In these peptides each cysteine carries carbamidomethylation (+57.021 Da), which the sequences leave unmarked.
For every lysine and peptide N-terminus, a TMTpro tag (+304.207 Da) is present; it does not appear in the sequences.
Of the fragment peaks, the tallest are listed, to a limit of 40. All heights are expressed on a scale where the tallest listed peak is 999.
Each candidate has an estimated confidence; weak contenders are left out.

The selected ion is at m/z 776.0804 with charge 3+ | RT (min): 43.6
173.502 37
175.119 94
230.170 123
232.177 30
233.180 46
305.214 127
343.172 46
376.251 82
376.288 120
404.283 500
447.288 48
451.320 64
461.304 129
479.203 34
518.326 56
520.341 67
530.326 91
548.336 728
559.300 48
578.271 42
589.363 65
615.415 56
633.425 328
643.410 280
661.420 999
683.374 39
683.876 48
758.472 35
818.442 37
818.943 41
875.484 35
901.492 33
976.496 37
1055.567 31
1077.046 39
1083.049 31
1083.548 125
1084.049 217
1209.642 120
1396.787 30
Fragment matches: 175.119: y1; 479.203: y4; 578.271: y5; 901.492: y8; 1055.567: y10; 1209.642: y12; 683.374: y13^2; 376.251: b1; 447.288: b2; 518.326: b3; 589.363: b4; 559.300: b9^2; 818.442: b15^2; 305.214: cleaved tag; 683.876: y13^2 isotope; 818.943: b15^2 isotope
Top hit: AAAAADGERPGPGPLLVGCSR
Estimated confidence: good
Chemical formula: C92[13C]7H165N29[15N]2O31S
Theoretical neutral mass: 2325.2184 Da
Precursor error: +0.4 ppm
Cleavages seen: 12 of 20
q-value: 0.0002
Source protein: FMR1 autosomal homolog 2 (Fxr2, A0A8J8YNR6)
Position in protein: 6-26
Residues the ladder does not order: A5-E8, P10-G11, P12-G13, P14-L15, G18-S20

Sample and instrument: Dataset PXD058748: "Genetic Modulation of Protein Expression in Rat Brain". The sample comes from Rattus norvegicus. Conditions of this sample: material: whole brain. The sample was digested using trypsin. How were the spectra acquired? On Orbitrap Fusion, using HCD.